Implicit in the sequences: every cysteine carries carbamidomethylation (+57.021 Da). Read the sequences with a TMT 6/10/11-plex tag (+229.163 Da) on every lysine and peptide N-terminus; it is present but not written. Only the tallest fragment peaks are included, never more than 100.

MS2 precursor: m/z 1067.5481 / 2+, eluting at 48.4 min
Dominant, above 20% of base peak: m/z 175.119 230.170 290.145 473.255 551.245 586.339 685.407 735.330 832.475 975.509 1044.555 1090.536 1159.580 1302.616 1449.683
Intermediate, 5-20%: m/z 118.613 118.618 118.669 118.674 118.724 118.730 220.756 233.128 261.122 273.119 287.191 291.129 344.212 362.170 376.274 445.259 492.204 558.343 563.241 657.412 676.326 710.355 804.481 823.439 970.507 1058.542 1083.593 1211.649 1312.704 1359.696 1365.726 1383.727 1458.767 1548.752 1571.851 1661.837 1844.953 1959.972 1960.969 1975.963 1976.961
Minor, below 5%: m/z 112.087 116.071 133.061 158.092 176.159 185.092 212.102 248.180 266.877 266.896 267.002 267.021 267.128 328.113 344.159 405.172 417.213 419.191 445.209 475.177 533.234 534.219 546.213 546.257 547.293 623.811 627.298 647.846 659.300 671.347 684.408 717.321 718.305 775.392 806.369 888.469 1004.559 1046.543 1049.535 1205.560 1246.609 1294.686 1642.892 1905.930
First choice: GGELVFPDDSLVIASDDR
Chance of being right: 0.99
Share of listed intensity explained: 73%; Bond coverage: 17 of 17; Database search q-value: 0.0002; Protein match: Trk system potassium uptake protein TrkA (E8L03_00210, A0ABX6NCG1); Residues: 197-214; Taxon: Oceanidesulfovibrio marinus
Peak annotations:
112.087 → imm. R-NH3
158.092 → y1-NH3
175.119 → y1
230.170 → cleaved tag
273.119 → y2-NH3
287.191 → b1
290.145 → y2
328.113 → internal PDD
344.212 → b2
405.172 → y3
445.259 → a3
473.255 → b3
475.177 → y4-NH3
492.204 → y4
546.213 → y5-NH3
558.343 → a4
563.241 → y5
586.339 → b4
627.298 → internal PDDSLV
657.412 → a5
659.300 → y6-NH3
676.326 → y6
685.407 → b5
775.392 → y7
804.481 → a6
832.475 → b6
888.469 → y8
975.509 → y9
1044.555 → b8
1058.542 → precursor-H2O 2+
1090.536 → y10
1159.580 → b9
1205.560 → y11
1246.609 → b10
1302.616 → y12
1359.696 → b11
1449.683 → y13
1458.767 → b12
1548.752 → y14
1571.851 → b13
1642.892 → b14
1661.837 → y15
1844.953 → b16
1959.972 → b17
1960.969 → b17 iso1

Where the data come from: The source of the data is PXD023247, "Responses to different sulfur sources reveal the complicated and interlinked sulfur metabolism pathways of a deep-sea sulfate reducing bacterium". Sample source (organism): Oceanidesulfovibrio marinus. Digestion of the proteins employed trypsin. For these measurements the instrument was Q Exactive Plus and fragmentation was done by HCD.